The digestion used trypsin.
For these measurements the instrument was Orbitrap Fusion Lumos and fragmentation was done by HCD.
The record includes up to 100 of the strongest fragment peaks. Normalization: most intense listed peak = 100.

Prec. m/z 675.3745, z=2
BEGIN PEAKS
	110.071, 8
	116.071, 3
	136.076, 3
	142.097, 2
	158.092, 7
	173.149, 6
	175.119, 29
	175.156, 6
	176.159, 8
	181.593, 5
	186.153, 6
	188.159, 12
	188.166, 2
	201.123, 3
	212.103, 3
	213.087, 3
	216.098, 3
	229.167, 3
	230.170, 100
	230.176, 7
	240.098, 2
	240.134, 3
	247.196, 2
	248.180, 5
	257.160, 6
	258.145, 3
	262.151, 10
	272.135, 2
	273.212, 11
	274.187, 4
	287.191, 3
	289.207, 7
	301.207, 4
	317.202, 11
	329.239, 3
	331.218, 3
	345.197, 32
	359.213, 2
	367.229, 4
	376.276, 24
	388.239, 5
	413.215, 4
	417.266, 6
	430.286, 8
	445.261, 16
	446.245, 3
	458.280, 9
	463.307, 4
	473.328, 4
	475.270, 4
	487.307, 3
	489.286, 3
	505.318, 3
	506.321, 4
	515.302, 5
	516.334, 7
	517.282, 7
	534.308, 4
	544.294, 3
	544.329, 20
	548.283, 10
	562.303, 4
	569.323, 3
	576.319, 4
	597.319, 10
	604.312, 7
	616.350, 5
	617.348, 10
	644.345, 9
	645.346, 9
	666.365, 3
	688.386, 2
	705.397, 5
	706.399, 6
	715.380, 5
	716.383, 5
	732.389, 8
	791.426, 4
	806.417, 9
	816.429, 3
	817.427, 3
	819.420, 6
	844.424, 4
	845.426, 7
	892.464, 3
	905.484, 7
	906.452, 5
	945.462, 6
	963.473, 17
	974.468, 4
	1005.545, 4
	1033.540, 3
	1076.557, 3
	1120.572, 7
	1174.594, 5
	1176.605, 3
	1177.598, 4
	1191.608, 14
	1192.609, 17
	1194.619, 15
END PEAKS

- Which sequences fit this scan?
  [TMT6plex]-SQVMGSSGIVR, probability 99%

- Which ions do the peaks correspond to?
  175.119 → y(1)
274.187 → y(2)
806.417 → y(8)
905.484 → y(9)
1033.540 → y(10)
317.202 → b(1)
445.261 → b(2)
544.329 → b(3)
732.389 → b(5)
819.420 → b(6)
906.452 → b(7)
963.473 → b(8)
1076.557 → b(9)
158.092 → y(1)-NH3
257.160 → y(2)-NH3
945.462 → b(8)-H2O
289.207 → a(1)
417.266 → a(2)
516.334 → a(3)
791.426 → a(6)
666.365 → prec-H2O^2
240.134 → internal SGI-H2O
258.145 → internal SGI
230.170 → whole tag

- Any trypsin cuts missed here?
  It has none.